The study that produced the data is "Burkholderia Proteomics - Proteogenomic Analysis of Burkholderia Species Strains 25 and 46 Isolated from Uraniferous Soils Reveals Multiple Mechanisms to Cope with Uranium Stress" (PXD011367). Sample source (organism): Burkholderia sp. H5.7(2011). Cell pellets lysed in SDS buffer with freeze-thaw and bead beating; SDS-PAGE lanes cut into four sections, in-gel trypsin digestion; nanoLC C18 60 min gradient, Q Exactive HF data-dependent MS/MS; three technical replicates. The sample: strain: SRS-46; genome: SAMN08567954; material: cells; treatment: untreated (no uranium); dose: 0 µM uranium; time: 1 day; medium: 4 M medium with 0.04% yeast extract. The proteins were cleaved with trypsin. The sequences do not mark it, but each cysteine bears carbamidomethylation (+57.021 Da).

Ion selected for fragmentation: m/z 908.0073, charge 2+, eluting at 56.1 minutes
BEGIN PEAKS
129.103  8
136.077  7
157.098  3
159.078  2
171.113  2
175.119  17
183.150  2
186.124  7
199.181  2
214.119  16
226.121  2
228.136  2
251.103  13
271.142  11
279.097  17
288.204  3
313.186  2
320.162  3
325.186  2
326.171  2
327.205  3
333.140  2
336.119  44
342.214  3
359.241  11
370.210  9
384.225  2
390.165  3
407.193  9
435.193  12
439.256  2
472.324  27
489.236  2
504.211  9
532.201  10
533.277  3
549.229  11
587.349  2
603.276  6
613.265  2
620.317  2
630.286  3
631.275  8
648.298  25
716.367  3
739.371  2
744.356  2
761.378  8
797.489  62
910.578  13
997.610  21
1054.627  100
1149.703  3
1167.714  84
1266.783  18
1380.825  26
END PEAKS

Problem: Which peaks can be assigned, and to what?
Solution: 175.12 -> y(1) +R, 288.20 -> y(2) +I, 359.24 -> y(3) +A, 472.32 -> y(4) +I, 587.35 -> y(5) +D, 797.49 -> y(7) +PL, 910.58 -> y(8) +L, 997.61 -> y(9) +S, 1054.63 -> y(10) +G, 1167.71 -> y(11) +L, 1266.78 -> y(12) +V, 1380.83 -> y(13) +N, 279.10 -> b(2) +DY, 336.12 -> b(3) +G, 435.19 -> b(4) +V, 549.23 -> b(5) +N, 648.30 -> b(6) +V, 761.38 -> b(7) +L, 342.21 -> y(3)-17, 1149.70 -> y(11)-18, 532.20 -> b(5)-17, 630.29 -> b(6)-18, 631.28 -> b(6)-17, 744.36 -> b(7)-17, 251.10 -> a(2), 407.19 -> a(4), 129.10 -> int. GV-28, 157.10 -> int. GV, 171.11 -> int. LG, 186.12 -> int. VN-28, 214.12 -> int. VN, 271.14 -> int. GVN, 313.19 -> int. VNV, 320.16 -> int. YGV, 326.17 -> int. PLD, 327.21 -> int. NVL, 370.21 -> int. GVNV, 384.23 -> int. NVLG, 439.26 -> int. LPLD, 136.08 -> Y immonium

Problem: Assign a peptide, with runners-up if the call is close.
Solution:
#1 DYGVNVLGSLPLDIAIR - almost certain, 99%

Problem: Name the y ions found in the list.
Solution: y1, y2, y3, y4, y5, y7, y8, y9, y10, y11, y12 and y13.

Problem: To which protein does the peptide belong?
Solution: Iron-sulfur cluster carrier protein (DM43_5254, A0AA88ZBG2, Burkholderia cepacia), residues 295 to 311 (other genes whose proteins hold it: 9).